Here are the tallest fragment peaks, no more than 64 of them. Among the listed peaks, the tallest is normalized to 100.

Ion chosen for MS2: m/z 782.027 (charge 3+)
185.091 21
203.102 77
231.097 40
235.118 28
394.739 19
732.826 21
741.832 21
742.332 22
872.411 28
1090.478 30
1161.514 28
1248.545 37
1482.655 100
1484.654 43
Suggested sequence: TEGSTTVSVPHSAMSPVQDEER
Assignment confidence: highly likely
Other candidates: -
Mods: none
Theoretical neutral mass: 2343.0649 Da
Share of listed intensity explained: 88%
Bonds covered: 6 of 21
Protein: Thiol proteinase inhibitor (KNG1, A0A140T8C8)
Location: 388-409
Observed mass: 2343.059 Da
Assignments:
- y(7), 872.411
- y(9), 1090.478
- y(10), 1161.514
- y(11), 1248.545
- y(13), 1482.655
- y(13)^2+, 741.832
- b(2), 231.097
- y(13)-H2O^2+, 732.826
- a(2), 203.102
- internal-SP, 185.091
- internal-PH, 235.118
- y(13)^2+ isotope, 742.332

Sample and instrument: Sample origin: Bos taurus. Protease used: trypsin. What were the spectra measured on? Q Exactive.